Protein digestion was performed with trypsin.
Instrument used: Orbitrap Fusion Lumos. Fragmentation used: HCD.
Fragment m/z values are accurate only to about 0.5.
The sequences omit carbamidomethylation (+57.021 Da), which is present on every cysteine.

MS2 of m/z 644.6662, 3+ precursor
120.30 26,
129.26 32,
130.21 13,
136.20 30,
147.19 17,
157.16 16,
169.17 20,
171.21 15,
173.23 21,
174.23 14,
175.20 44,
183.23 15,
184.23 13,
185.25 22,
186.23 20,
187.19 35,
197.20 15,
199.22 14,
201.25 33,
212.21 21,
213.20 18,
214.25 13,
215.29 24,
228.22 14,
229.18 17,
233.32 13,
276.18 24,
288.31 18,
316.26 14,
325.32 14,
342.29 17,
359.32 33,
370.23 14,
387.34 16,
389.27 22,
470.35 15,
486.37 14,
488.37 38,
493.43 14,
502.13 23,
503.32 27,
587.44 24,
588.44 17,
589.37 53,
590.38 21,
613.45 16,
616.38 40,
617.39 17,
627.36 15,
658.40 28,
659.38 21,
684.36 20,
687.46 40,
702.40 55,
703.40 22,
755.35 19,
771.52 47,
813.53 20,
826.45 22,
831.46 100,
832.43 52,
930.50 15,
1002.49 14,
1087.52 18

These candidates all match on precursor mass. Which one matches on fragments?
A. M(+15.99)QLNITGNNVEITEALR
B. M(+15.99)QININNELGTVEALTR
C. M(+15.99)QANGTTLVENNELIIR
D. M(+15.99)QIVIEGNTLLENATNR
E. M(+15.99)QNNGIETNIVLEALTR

Choice A, M(+15.99)QLNITGNNVEITEALR.

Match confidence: near certain
Identified fragments: 157.16 (y1-H2O); 175.20 (y1); 276.18 (b2); 288.31 (y2); 342.29 (y3-NH3); 359.32 (y3); 389.27 (b3); 470.35 (y4-H2O); 488.37 (y4); 502.13 (b9++); 503.32 (b4); 589.37 (y5); 590.38 (y5 iso1); 616.38 (b5); 617.39 (b5 iso1); 702.40 (y6); 703.40 (y6 iso1); 813.53 (y7-H2O); 831.46 (y7); 832.43 (y7 iso1); 930.50 (y8); 1002.49 (b9)